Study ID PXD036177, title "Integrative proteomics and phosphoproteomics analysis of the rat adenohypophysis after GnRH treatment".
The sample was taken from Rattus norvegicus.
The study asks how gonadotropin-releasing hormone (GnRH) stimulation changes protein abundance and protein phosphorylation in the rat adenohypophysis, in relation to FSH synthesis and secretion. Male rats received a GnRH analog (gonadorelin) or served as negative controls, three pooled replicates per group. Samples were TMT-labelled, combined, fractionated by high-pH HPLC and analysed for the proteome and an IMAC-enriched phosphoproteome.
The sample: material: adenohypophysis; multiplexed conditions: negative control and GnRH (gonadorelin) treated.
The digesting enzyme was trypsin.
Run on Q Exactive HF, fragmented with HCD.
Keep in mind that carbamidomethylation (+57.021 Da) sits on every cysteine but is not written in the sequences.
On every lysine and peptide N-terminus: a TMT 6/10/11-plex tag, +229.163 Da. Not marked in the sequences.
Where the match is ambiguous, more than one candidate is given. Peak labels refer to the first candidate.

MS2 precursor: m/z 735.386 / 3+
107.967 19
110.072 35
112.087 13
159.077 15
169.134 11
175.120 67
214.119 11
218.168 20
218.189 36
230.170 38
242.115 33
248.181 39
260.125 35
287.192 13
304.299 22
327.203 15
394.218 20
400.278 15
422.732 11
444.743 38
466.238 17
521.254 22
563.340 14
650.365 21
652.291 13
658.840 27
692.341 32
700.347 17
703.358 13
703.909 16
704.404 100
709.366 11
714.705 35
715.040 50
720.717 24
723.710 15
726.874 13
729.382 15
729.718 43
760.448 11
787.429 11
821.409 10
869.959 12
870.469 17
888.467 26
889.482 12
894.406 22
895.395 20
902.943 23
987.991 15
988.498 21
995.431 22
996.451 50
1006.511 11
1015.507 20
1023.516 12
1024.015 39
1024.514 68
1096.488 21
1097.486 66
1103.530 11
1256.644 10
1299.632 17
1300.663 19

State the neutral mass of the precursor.
2203.136 Da, which is the difference m/z − 1.00728 multiplied by 3.

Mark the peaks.
ion	m/z
imm. H	110.072
imm. R-17	112.087
y1	175.120
intact tag	230.170
b1	287.192
b5^2	394.218
b2	400.278
b6^2	444.743
y3	466.238
b3	563.340
b4	650.365
y11^2	658.840
y5	692.341
y12^2	709.366
precursor-18^3	729.382
precursor-17^3	729.718
b5	787.429
y14^2	821.409
b14^2	869.959
b6-18	870.469
b6	888.467
y15^2	902.943
b16-18^2	1006.511
b16^2	1015.507
y9-17	1103.530
y11-17	1299.632

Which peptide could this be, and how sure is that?
* GIYSHTPVSQGRPEQYR - 99%

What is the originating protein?
Tubulointerstitial nephritis antigen-like (Tinagl1, Q9EQT5), residues 379 to 395.